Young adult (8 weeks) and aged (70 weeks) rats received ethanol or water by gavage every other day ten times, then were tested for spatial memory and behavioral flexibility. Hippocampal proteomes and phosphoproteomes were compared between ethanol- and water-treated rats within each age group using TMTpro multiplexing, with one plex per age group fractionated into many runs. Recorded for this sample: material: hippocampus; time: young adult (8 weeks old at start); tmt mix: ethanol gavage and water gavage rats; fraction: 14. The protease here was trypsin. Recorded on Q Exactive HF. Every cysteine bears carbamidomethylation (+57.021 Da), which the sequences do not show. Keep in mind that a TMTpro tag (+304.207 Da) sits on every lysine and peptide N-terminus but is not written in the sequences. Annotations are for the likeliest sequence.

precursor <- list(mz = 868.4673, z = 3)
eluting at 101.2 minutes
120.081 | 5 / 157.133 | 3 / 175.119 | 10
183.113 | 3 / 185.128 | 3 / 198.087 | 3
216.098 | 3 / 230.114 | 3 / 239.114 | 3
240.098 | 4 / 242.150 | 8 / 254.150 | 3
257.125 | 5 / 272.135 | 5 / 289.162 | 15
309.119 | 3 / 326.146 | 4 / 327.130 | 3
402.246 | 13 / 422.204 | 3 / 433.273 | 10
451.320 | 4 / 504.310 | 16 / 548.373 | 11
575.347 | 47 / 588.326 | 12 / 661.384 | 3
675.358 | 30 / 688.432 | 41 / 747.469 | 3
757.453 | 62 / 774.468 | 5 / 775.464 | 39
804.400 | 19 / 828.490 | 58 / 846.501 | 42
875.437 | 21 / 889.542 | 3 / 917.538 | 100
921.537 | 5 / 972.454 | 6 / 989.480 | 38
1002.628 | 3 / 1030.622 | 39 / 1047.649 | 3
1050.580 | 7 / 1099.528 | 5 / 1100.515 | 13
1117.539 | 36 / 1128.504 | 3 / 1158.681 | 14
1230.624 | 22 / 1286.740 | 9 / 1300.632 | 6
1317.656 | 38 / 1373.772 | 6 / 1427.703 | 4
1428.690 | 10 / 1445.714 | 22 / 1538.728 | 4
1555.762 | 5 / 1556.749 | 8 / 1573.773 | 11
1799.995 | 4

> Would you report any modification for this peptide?
Modifications to report: none.

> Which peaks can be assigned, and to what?
157.133 [internal AL-CO], 175.119 [y1], 185.128 [internal AL], 198.087 [internal QS-H2O], 216.098 [internal QS], 230.114 [internal SAA], 242.150 [internal LQ], 257.125 [internal QQ], 272.135 [y2-NH3], 289.162 [y2], 402.246 [y3], 433.273 [b1], 504.310 [b2], 575.347 [b3], 588.326 [y4], 675.358 [y5], 688.432 [b4], 747.469 [a5], 757.453 [b5-H2O], 775.464 [b5], 804.400 [y6], 828.490 [b6-H2O], 846.501 [b6], 875.437 [y7], 889.542 [a7], 917.538 [b7], 972.454 [y8-NH3], 989.480 [y8], 1002.628 [a8], 1030.622 [b8], 1099.528 [y9-H2O], 1100.515 [y9-NH3], 1117.539 [y9], 1158.681 [b9], 1230.624 [y10], 1286.740 [b10], 1300.632 [y11-NH3], 1317.656 [y11], 1373.772 [b11], 1427.703 [y12-H2O], 1428.690 [y12-NH3], 1445.714 [y12], 1555.762 [y13-H2O], 1556.749 [y13-NH3], 1573.773 [y13], 1799.995 [b15]

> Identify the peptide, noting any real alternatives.
QAALSAALQQSLQNAESWINR
How sure: 99%
Close rivals: none

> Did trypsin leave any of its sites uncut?
It has none.

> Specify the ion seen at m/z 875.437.
m/z 875.437: y7, the last 7 residues (AESWINR), charge 1+.

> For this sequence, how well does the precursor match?
The calculated m/z comes out at 868.4669, for an error of +0.5 ppm.

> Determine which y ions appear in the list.
y1, y2, y3, y4, y5, y6, y7, y8, y9, y10, y11, y12 and y13.